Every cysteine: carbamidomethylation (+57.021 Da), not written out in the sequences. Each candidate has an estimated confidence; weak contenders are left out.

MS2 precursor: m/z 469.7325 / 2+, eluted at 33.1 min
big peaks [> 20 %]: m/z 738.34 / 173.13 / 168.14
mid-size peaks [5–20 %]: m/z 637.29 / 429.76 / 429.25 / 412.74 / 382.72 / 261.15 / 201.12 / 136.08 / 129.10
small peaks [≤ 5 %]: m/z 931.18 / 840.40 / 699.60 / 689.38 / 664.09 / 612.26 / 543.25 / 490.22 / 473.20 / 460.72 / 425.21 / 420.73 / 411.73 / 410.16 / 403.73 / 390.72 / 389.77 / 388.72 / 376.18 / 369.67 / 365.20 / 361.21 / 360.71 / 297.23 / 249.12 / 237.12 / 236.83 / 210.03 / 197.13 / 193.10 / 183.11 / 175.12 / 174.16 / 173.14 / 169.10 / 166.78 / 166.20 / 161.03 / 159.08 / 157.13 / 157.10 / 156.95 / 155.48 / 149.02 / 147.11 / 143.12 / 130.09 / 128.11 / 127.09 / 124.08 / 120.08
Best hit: TVTFNDGGK 0.99
Modified residues: none
Monoisotopic mass: 937.4505 Da
Error: -0.1 ppm
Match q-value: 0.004
Protein match: Agglutinin-like protein 3 (ALS3, Q59L12)
Taxon: Candida albicans
Measured neutral mass: 937.450 Da
Specificity: one end was not made by the enzyme
Annotated peaks:
120.08	imm F
129.10	y1-H2O
130.09	y1-NH3
147.11	y1
173.13	a2
183.11	b2-H2O
201.12	b2
261.15	y3
369.67	y7^2
376.18	y4
460.72	prec-H2O^2
473.20	y5-NH3
490.22	y5
637.29	y6
738.34	y7

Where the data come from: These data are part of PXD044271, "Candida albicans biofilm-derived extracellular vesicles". Taxon: Candida albicans. Sample conditions: strain: SC5314; material: biofilm-derived extracellular vesicles; medium: RPMI 1640 with HEPES; time: 48 h biofilm growth. Protease: trypsin. Instrument: Q Exactive HF.